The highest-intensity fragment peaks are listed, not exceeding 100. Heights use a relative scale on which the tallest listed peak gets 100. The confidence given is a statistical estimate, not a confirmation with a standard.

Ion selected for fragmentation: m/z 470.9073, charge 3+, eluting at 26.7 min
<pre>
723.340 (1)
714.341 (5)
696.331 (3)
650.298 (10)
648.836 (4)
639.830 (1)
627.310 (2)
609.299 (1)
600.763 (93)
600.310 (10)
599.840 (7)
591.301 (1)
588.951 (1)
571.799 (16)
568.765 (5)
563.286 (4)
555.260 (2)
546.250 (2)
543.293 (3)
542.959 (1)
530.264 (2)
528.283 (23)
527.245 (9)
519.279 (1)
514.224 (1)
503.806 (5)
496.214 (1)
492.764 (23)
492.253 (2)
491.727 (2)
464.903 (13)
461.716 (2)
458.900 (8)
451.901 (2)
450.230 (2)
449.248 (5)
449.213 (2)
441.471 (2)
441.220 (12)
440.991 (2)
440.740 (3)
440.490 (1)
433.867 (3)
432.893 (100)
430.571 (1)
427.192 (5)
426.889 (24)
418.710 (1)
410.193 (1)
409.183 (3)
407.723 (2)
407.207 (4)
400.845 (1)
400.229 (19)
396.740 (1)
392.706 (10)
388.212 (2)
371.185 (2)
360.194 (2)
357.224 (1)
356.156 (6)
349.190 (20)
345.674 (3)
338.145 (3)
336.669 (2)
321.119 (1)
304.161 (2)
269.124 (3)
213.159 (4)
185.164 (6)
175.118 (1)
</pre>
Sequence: GGPGSASLSPPRGDR (confidence 0.99)
Mods: none; Explained intensity: 49%; Cleavages seen: 9 of 14; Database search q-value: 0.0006; Taxon: Mus musculus; Precursor neutral mass: 1409.700 Da
Explained peaks:
* 175.118 = y1
* 269.124 = b4
* 338.145 = b5-18
* 349.190 = y6^2
* 356.156 = b5
* 392.706 = y7^2
* 409.183 = b6-18
* 427.192 = b6
* 432.893 = y13^3
* 440.740 = y8-17^2
* 449.248 = y8^2
* 451.901 = y14^3
* 464.903 = parent-18^3
* 492.764 = y9^2
* 496.214 = b7-18
* 514.224 = b7
* 519.279 = y10-18^2
* 528.283 = y10^2
* 563.286 = y11-17^2
* 571.799 = y11^2
* 591.301 = y12-18^2
* 609.299 = b8-18
* 627.310 = b8
* 639.830 = y13-18^2
* 648.836 = y13^2
* 696.331 = b9-18
* 714.341 = b9

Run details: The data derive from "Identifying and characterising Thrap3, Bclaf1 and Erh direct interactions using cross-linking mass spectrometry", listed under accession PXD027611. This one is from Mus musculus. Conditions of this sample: strain: mouse embryonic stem cells; material: nuclear extract; treatment: DSSO cross-linking; extract: anti-ARID1A immunoprecipitation, high-pH reversed-phase fractionated. Proteins were proteolysed with trypsin. Instrument and fragmentation method: Orbitrap Fusion Lumos, CID.